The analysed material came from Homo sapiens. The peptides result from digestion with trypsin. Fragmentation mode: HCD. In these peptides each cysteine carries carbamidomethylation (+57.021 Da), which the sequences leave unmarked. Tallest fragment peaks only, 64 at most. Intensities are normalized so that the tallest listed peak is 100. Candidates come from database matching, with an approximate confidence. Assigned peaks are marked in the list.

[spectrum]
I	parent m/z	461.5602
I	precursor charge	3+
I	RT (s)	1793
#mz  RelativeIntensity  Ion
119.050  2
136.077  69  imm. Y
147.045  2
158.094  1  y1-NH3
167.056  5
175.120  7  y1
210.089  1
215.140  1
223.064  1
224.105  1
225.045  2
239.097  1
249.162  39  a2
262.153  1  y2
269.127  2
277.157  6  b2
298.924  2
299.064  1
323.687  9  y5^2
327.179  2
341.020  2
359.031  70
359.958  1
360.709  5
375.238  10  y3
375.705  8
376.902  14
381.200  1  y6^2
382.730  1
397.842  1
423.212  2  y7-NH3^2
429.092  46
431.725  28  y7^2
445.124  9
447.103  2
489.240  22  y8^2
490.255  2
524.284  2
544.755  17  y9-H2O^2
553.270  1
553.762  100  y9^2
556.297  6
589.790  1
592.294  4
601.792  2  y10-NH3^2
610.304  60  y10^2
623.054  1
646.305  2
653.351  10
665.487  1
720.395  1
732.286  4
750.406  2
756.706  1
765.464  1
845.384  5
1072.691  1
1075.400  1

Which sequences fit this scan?
1. YLEDTDRN(deam)LSR (confidence 99%)

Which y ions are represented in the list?
y1, y2, y3, y5, y6, y7, y8, y9 and y10.

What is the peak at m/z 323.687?
The signal at m/z 323.687 is annotated y5^2: the last 5 residues (RNLSR), charge 2+.

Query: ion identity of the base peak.
That's y9^2 at m/z 553.762, in other words the last 9 residues (EDTDRNLSR), charge 2+.

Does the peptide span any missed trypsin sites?
1 altogether: after R7.